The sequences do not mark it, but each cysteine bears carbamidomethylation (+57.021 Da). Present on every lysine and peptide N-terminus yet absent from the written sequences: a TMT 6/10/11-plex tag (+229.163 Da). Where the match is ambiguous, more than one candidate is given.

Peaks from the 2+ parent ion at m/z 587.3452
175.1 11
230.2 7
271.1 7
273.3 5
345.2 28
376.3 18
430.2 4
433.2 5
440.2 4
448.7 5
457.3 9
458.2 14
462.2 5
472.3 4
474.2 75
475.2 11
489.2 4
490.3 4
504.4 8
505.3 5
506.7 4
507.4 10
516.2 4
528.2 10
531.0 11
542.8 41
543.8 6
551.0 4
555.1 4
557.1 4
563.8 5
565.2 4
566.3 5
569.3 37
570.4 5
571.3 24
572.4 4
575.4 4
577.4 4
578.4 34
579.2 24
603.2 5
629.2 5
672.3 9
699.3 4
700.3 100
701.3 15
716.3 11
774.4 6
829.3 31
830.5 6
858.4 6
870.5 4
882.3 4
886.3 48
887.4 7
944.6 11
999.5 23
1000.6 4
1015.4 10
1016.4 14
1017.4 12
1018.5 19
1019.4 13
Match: DLLEWIR (prob. 99%)
Mods: only the fixed ones
Matched intensity: 56%
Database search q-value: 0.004
Observed mass: 1172.676 Da
Peptide ends: one end was not made by the enzyme
Order taken from the database: none
What each peak is: 175.1 y1, 271.1 y2-17, 345.2 b1, 430.2 a2, 440.2 b2-18, 458.2 b2, 474.2 y3, 475.2 y3 iso1, 571.3 b3, 572.4 b3 iso1, 578.4 parent-18(2+), 603.2 y4, 699.3 y5-17, 700.3 b4, 701.3 b4 iso1, 716.3 y5, 829.3 y6, 830.5 y6 iso1, 858.4 a5, 886.3 b5, 887.4 b5 iso1, 999.5 b6, 1000.6 b6 iso1

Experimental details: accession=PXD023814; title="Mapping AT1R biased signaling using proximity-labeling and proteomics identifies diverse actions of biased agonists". Material from Homo sapiens was analysed. The study maps proteins near the angiotensin II type 1 receptor (AT1R) after stimulation with six ligands of different bias (full agonist, partial agonist, G protein-biased and beta-arrestin-biased agonists) at 90 s, 10 min and 60 min, using APEX peroxidase proximity labeling in receptor-overexpressing cells. Biotinylated proteins were enriched and quantified by multiplexed TMT proteomics, with four independent experiments per time point. Conditions of this sample: material: cells (streptavidin-enriched proximity-labeled proteins); genotype: doxycycline-inducible AT1R-APEX overexpression; extract: biotin-streptavidin enrichment; method: TMT multiplexed labeling, Orbitrap. Cleavage enzyme: trypsin. Fragmentation method: CID. The fragment scans are low resolution (about ±0.5 m/z).